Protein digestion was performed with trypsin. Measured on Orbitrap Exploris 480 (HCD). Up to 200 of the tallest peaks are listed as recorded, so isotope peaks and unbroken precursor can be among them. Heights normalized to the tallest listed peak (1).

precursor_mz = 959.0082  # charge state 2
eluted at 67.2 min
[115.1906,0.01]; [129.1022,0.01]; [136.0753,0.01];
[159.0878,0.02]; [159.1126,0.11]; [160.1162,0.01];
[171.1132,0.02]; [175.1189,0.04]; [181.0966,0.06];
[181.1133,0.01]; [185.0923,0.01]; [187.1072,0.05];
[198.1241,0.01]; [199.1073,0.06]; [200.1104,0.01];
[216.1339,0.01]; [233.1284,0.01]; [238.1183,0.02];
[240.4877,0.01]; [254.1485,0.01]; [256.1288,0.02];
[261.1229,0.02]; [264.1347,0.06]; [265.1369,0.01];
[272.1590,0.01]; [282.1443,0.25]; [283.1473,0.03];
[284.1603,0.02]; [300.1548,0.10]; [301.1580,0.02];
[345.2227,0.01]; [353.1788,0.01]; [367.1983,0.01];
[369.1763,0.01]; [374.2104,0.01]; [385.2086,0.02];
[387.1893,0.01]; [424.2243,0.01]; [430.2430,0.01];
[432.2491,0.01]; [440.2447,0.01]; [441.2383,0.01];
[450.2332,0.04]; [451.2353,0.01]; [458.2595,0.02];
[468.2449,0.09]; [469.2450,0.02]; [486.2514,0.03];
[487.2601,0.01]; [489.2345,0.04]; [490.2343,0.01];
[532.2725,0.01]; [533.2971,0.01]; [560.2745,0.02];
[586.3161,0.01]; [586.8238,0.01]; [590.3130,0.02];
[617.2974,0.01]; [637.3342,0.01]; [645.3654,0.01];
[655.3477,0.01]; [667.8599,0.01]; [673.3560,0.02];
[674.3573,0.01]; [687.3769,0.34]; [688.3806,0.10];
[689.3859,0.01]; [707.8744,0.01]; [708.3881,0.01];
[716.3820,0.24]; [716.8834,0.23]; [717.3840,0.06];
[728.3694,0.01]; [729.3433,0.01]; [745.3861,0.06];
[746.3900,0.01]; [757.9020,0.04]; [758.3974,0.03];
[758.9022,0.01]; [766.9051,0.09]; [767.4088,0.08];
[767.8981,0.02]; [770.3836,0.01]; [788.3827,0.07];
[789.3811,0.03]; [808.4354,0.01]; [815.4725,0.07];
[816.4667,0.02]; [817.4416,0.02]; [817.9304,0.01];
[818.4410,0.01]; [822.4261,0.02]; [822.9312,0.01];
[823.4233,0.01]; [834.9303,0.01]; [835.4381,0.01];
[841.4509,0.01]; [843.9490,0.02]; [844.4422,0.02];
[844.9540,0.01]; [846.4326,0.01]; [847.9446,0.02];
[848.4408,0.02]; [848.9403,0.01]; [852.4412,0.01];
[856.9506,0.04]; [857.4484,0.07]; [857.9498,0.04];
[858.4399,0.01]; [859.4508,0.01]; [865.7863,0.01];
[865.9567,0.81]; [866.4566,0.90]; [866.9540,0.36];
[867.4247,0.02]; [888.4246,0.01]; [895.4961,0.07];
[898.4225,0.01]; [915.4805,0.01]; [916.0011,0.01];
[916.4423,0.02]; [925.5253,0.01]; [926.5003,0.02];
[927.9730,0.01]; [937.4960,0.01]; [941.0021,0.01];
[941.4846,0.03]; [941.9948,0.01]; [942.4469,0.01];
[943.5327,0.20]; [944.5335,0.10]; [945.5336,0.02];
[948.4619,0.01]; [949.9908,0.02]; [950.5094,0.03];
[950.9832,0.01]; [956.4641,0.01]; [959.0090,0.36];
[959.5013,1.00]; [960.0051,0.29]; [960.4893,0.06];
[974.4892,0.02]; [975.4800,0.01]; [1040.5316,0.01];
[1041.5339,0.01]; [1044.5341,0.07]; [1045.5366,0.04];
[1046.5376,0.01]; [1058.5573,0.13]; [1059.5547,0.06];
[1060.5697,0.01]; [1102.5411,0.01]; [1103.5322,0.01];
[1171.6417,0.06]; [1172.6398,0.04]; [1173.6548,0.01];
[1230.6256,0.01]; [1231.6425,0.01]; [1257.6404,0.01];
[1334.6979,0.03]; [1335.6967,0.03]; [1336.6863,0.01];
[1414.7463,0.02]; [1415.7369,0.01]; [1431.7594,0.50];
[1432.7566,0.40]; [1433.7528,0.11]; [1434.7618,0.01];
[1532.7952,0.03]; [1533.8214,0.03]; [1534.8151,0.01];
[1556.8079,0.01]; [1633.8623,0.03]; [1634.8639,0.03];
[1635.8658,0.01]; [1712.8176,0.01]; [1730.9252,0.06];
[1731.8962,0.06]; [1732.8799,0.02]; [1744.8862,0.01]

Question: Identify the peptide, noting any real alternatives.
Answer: SVPTTPYLDQKPGTSGLR, 99%

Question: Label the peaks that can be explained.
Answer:
136.0753 imm Y
159.1126 a2+
160.1162 a2+ iso1
171.1132 internal GL
175.1189 y1+
181.0966 internal PT-H2O
187.1072 b2+
199.1073 internal PT
200.1104 internal PT iso1
233.1284 internal PY-CO
238.1183 internal PGT-H2O
256.1288 internal PGT
261.1229 internal PY
282.1443 internal PTT-H2O
283.1473 internal PTT-H2O iso1
284.1603 b3+
300.1548 internal PTT
301.1580 internal PTT iso1
345.2227 y3+
367.1983 b4-H2O+
385.2086 b4+
432.2491 y4+
458.2595 a5+
468.2449 b5-H2O+
469.2450 b5-H2O+ iso1
486.2514 b5+
489.2345 internal PYLD
490.2343 internal PYLD iso1
533.2971 y5+
560.2745 internal PTTPY
586.3161 y11++
590.3130 y6+
655.3477 b12-H2O++
667.8599 y12++
673.3560 internal PTTPYL
674.3573 internal PTTPYL iso1
687.3769 y7+
688.3806 y7+ iso1
689.3859 y7+ iso2
707.8744 y13-NH3++
716.3820 y13++
716.8834 y13++ iso1
717.3840 y13++ iso2
728.3694 b7-H2O+
745.3861 internal PYLDQK
746.3900 internal PYLDQK iso1
757.9020 y14-H2O++
758.3974 y14-H2O++ iso1
758.9022 y14-H2O++ iso2
766.9051 y14++
767.4088 y14++ iso1
808.4354 y15-H2O++
815.4725 y8+
817.4416 y15++
841.4509 b8-H2O+
856.9506 y16-H2O++
857.4484 y16-NH3++
857.9498 y16-NH3++ iso1
859.4508 b8+
865.9567 y16++
866.4566 y16++ iso1
866.9540 y16++ iso2
915.4805 y17++
925.5253 y9-H2O+
926.5003 y9-NH3+
943.5327 y9+
944.5335 y9+ iso1
945.5336 y9+ iso2
949.9908 precursor-H2O++
950.5094 precursor-NH3++
956.4641 b9-H2O+
959.0090 precursor++
974.4892 b9+
1040.5316 y10-H2O+
1041.5339 y10-NH3+
1058.5573 y10+
1059.5547 y10+ iso1
1102.5411 b10+
1171.6417 y11+
1172.6398 y11+ iso1
1230.6256 b11+
1334.6979 y12+
1335.6967 y12+ iso1
1414.7463 y13-NH3+
1431.7594 y13+
1432.7566 y13+ iso1
1433.7528 y13+ iso2
1434.7618 y13+ iso3
1532.7952 y14+
1633.8623 y15+
1634.8639 y15+ iso1
1635.8658 y15+ iso2
1730.9252 y16+